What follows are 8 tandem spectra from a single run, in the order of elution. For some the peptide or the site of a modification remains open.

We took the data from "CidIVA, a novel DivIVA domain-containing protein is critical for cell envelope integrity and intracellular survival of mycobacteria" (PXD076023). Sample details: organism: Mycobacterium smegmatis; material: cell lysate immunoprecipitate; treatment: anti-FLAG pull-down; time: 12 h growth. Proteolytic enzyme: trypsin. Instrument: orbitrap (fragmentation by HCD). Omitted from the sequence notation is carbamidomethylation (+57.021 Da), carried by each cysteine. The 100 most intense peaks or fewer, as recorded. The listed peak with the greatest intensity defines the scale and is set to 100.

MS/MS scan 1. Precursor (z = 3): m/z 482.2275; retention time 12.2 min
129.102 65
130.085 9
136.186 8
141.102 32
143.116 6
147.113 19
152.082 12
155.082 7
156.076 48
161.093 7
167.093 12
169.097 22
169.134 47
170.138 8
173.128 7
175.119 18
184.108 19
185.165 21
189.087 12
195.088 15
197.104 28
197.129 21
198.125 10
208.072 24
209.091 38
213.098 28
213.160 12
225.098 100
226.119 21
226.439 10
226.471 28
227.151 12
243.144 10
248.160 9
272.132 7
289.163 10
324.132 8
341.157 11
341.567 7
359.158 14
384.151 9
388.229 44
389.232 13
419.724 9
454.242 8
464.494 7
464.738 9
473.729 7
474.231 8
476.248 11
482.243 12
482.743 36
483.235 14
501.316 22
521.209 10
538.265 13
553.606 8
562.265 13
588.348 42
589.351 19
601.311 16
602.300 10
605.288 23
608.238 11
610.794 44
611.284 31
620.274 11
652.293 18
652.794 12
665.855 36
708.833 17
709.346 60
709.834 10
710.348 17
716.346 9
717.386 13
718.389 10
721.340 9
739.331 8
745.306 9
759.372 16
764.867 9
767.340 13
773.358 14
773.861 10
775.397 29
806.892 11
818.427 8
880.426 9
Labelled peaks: 156.076: y1, 195.088: y2-H2O, 197.104: a2, 213.098: y2, 225.098: b2, 324.132: y3-NH3, 341.157: y3, 384.151: int PGGGD, 454.242: y4, 521.209: int PGGGDH, 562.265: y11^2, 601.311: y5, 608.238: b7, 610.794: y12^2, 745.306: b8
Candidate: SHPGGGDHVFIQGH
Confidence: 0.99
Observed mass: 1443.661 Da
Termini: one end was not made by the enzyme

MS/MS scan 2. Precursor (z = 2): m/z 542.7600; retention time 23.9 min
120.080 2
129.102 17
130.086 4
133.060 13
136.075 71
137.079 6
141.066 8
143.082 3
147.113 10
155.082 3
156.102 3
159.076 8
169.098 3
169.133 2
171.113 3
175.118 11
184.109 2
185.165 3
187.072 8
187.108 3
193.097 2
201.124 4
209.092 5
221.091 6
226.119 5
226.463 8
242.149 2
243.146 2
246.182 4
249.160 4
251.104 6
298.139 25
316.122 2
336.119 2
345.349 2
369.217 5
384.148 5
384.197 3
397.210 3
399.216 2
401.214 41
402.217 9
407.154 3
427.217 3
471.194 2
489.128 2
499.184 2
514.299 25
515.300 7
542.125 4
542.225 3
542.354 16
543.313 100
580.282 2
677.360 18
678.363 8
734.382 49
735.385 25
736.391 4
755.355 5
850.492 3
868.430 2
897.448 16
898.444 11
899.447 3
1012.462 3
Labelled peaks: 136.075: imm. Y, 137.079: imm. Y M+1, 159.076: a2, 175.118: y1, 187.072: b2, 193.097: int YG-CO, 221.091: int YG, 336.119: int DYG, 401.214: y3, 402.217: y3 M+1, 407.154: b4, 499.184: int DYGY, 514.299: y4, 515.300: y4 M+1, 677.360: y5, 678.363: y5 M+1, 734.382: y6, 735.385: y6 M+1, 736.391: y6 M+2, 897.448: y7, 898.444: y7 M+1, 899.447: y7 M+2, 1012.462: y8
Candidate: ADYGYIPER with an M+1 precursor
Confidence: 0.99
Observed mass: 1083.505 Da (M+1 peak)

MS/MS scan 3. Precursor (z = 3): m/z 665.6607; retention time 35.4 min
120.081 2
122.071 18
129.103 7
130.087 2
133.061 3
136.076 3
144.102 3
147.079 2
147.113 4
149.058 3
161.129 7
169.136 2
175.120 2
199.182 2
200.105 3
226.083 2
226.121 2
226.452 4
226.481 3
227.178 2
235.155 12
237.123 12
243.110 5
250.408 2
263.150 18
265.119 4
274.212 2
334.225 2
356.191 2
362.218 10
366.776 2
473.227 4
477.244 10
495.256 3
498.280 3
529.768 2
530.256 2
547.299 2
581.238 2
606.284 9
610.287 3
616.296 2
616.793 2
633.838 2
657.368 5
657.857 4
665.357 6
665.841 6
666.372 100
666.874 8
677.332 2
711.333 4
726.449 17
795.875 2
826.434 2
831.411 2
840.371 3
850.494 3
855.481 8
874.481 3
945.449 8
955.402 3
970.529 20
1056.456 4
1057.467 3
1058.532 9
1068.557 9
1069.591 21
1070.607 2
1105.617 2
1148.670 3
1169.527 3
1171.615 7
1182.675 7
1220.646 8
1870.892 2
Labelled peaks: 129.103: y1-H2O, 130.087: y1-NH3, 136.076: imm. Y, 147.113: y1, 200.105: b2, 495.256: y5, 610.287: y6, 711.333: y7, 826.434: b8, 840.371: y8, 955.402: y9, 1056.456: y10, 1057.467: y10 M+1, 1169.527: y11
Candidate: AQTGVQQILTDETN(+0.98)GYGAK
Confidence: 0.90
Observed mass: 1993.960 Da

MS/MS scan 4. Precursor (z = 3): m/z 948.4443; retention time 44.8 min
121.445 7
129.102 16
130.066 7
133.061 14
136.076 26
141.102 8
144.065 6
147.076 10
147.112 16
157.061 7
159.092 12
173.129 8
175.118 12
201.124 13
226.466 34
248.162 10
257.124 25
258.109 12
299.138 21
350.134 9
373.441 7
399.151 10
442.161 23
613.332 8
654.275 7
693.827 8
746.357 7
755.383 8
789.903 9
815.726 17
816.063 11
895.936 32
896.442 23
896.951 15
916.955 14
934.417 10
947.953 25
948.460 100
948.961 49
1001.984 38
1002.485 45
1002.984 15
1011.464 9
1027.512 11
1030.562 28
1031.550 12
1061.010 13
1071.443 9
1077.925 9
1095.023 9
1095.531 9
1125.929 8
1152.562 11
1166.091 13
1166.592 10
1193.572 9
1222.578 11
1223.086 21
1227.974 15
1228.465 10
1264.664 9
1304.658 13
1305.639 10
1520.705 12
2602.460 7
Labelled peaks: 159.092: imm. W, 175.118: y1, 399.151: b4, 654.275: b7, 789.903: y14^2, 895.936: y16^2, 896.442: y16^2 M+1, 896.951: y16^2 M+2, 1001.984: y18^2, 1002.485: y18^2 M+1, 1002.984: y18^2 M+2, 1030.562: y9, 1095.023: y19^2, 1095.531: y19^2 M+1, 1222.578: y22^2, 1223.086: y22^2 M+1, 1264.664: y11
Candidate: GPDEPGTWPDPDAENPHPEVVLGFNR with an M+1 precursor
Confidence: 0.90
Observed mass: 2842.311 Da (M+1 peak)

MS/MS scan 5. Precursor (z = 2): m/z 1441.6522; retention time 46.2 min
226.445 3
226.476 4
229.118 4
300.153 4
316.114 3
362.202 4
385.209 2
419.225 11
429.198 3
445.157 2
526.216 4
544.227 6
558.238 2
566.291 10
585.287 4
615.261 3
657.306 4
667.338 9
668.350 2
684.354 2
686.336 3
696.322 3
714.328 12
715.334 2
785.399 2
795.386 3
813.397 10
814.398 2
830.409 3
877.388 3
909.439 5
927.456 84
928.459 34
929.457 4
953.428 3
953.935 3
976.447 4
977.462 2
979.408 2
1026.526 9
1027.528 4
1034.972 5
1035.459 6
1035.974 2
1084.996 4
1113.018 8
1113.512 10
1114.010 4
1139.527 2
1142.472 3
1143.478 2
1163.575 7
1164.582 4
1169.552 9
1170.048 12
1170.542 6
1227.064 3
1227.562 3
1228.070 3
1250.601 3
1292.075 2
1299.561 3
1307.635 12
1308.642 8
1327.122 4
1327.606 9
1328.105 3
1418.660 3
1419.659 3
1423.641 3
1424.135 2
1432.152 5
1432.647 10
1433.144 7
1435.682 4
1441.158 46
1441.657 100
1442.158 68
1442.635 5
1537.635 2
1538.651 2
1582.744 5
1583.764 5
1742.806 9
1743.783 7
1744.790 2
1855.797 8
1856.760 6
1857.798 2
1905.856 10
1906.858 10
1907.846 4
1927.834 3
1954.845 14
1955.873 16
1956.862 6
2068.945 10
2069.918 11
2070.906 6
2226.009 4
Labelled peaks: 229.118: b2, 300.153: b3, 316.114: int AED, 362.202: y4, 385.209: int DLGV, 419.225: y5, 429.198: b4, 445.157: int EAED, 526.216: b5-H2O, 544.227: b5, 566.291: y6, 657.306: b6, 667.338: y7, 686.336: a7, 696.322: b7-H2O, 714.328: b7, 715.334: b7 M+1, 785.399: a8, 795.386: b8-H2O, 813.397: b8, 814.398: b8 M+1, 830.409: y8, 909.439: y9-H2O, 927.456: y9, 928.459: y9 M+1, 929.457: y9 M+2, 953.428: y17^2, 953.935: y17^2 M+1, 976.447: b9, 1026.526: y10, 1027.528: y10 M+1, 1034.972: y18^2, 1113.018: y20^2, 1113.512: y20^2 M+1, 1114.010: y20^2 M+2, 1139.527: b10, 1163.575: y11, 1164.582: y11 M+1, 1169.552: y21^2, 1170.048: y21^2 M+1, 1170.542: y21^2 M+2, 1227.064: y22^2, 1227.562: y22^2 M+1, 1228.070: y22^2 M+2, 1250.601: y12, 1299.561: b11, 1307.635: y13, 1308.642: y13 M+1, 1327.122: y24^2, 1418.660: y14-NH3, 1419.659: y14-NH3 M+1, 1432.152: precursor-H2O^2, 1432.647: precursor-NH3^2, 1433.144: precursor-NH3^2 M+1, 1435.682: y14, 1441.158: precursor^2, 1441.657: precursor^2 M+1, 1442.158: precursor^2 M+2, 1582.744: y15, 1742.806: y16, 1855.797: b16, 1905.856: y17, 1906.858: y17 M+1, 1907.846: y17 M+2, 1954.845: b17, 2068.945: y18
Candidate: VEAEDLGVYYCFQGSHVPYTFGGGTK with an M+1 precursor
Confidence: 0.90
Observed mass: 2881.290 Da (M+1 peak)

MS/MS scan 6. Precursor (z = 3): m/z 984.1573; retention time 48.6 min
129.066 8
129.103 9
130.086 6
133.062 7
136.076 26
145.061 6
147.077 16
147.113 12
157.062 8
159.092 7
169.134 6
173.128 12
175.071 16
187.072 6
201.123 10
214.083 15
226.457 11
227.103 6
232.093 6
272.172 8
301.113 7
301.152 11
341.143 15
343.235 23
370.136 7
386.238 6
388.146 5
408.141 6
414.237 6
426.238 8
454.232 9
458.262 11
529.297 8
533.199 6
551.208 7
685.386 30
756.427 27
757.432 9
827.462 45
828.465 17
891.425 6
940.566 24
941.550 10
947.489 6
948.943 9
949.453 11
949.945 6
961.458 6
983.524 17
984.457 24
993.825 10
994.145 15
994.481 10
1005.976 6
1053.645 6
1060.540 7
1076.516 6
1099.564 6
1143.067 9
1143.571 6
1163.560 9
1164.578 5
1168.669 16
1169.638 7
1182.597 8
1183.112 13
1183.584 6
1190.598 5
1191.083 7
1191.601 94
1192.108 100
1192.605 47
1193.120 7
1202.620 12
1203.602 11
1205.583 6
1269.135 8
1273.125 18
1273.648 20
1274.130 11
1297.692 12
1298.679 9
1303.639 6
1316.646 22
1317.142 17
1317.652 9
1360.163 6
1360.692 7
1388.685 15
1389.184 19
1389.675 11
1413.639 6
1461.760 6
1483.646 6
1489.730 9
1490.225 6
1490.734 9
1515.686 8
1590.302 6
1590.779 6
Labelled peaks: -
Candidate: not identified
Observed mass: 2949.450 Da

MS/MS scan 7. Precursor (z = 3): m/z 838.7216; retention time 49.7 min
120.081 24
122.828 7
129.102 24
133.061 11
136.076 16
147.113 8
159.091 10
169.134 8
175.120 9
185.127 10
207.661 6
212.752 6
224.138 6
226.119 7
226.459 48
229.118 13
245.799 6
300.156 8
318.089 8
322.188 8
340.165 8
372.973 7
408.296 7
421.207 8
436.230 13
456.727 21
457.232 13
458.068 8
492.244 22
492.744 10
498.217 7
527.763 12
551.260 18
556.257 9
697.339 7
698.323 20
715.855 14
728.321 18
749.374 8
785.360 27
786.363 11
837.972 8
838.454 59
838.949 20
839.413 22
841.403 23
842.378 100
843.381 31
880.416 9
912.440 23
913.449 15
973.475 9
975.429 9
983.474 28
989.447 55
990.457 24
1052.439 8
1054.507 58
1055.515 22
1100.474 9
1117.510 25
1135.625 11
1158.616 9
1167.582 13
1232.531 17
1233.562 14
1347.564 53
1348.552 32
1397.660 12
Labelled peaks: 120.081: imm. F, 175.120: y1, 185.127: int LA, 229.118: int DL, 300.156: int DLA, 322.188: y2, 340.165: b4-H2O, 421.207: b9^2, 436.230: y3, 456.727: b10^2, 457.232: b10^2 M+1, 492.244: b11^2, 492.744: b11^2 M+1, 527.763: b12^2, 551.260: y4, 698.323: y5, 728.321: b8, 785.360: y6, 786.363: y6 M+1, 841.403: b9, 842.378: y7, 843.381: y7 M+1, 912.440: b10, 913.449: b10 M+1, 983.474: b11, 989.447: y8, 990.457: y8 M+1, 1054.507: b12, 1055.515: b12 M+1, 1100.474: y9-NH3, 1117.510: y9, 1167.582: b13, 1232.531: y10, 1347.564: y11, 1397.660: b15
Candidate: GGDKPTGDLAAAIDDQFGSFDNFR
Confidence: 0.99
Observed mass: 2513.143 Da
Termini: one end was not made by the enzyme

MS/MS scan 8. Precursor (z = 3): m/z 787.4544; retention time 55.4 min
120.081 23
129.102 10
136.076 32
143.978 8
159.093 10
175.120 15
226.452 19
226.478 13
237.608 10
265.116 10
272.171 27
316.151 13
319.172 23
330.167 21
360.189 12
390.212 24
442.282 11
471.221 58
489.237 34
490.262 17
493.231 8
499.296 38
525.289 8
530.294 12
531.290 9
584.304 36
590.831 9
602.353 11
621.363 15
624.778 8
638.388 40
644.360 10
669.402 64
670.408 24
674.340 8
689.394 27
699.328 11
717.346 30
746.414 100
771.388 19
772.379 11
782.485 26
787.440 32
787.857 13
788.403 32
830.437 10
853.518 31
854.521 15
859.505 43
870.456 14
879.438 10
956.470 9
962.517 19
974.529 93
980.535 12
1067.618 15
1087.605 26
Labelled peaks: 175.120: y1, 272.171: y2, 316.151: int SLD, 442.282: y4, 499.296: y5, 621.363: b6-NH3, 638.388: b6, 669.402: y7, 670.408: y7 M+1, 782.485: y8, 853.518: y9, 854.521: y9 M+1, 962.517: b10-H2O, 980.535: b10, 1067.618: y11
Candidate: QPISVIPTGSISLDVALGIGGLPR
Confidence: 0.90
Observed mass: 2359.341 Da